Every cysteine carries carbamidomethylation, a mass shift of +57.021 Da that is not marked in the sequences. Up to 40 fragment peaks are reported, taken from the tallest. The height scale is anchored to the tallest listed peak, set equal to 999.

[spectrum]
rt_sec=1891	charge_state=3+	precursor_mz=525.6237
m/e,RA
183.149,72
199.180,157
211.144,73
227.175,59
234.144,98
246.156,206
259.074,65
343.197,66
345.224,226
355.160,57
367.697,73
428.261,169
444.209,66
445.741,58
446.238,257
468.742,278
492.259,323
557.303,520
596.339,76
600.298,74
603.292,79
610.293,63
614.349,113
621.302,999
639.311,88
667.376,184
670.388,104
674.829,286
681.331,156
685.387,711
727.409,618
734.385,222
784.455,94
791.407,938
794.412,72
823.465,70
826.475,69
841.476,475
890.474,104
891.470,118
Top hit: LKAEATAVGIEM[Oxidation]VAR - almost certain, 99%
Elemental formula: C67H119N19O22S
Share of listed intensity explained: 76%
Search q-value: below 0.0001
Neutral mass: 1573.849 Da
Stretches of unproven order: L1-T6, A14-R15
Annotated peaks: 246.16 y2, 343.20 b7^2+, 345.22 y3, 367.70 y6^2+, 428.26 y4-64, 445.74 y8^2+, 492.26 y4, 557.30 y5-64, 596.34 b6-18, 603.29 y5-18, 614.35 b6, 621.30 y5, 667.38 b7-18, 670.39 y6-64, 685.39 b7, 727.41 y7-64, 734.39 y6, 784.46 b8, 791.41 y7, 823.47 b9-18, 826.48 y8-64, 841.48 b9, 890.47 y8
Likely also present: SAPLANFSSR [z=2] - 610.29 y5, 681.33 y6, 794.41 y7, 891.47 y8

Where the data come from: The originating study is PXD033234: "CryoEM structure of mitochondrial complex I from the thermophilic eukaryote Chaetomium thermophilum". The sample is from Thermochaetoides thermophila. Experimental condition: material: purified mitochondrial complex I. Digestion of the proteins employed trypsin. Tandem mass spectra were obtained on Orbitrap Fusion Lumos by means of HCD fragmentation.